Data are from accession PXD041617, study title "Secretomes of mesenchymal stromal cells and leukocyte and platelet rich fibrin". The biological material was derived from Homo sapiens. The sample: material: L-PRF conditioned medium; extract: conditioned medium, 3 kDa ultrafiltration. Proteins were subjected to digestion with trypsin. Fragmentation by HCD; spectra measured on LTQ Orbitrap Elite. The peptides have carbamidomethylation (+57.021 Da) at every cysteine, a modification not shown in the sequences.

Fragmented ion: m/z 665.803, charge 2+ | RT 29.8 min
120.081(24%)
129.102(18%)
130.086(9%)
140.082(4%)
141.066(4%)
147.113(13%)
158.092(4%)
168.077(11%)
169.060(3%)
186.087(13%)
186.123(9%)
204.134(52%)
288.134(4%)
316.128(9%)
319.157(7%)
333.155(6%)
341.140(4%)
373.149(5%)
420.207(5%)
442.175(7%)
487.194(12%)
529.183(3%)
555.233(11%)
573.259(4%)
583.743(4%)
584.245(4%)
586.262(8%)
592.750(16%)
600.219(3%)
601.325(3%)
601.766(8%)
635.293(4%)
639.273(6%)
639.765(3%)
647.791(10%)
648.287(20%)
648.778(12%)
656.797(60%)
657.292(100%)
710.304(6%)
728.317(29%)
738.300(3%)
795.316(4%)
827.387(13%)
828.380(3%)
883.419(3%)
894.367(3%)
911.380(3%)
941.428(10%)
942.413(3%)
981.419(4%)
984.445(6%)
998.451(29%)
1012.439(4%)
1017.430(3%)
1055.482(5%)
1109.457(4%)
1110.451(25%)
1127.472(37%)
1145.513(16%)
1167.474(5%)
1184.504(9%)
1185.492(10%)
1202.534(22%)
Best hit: no confident match
Precursor neutral mass: 1329.591 Da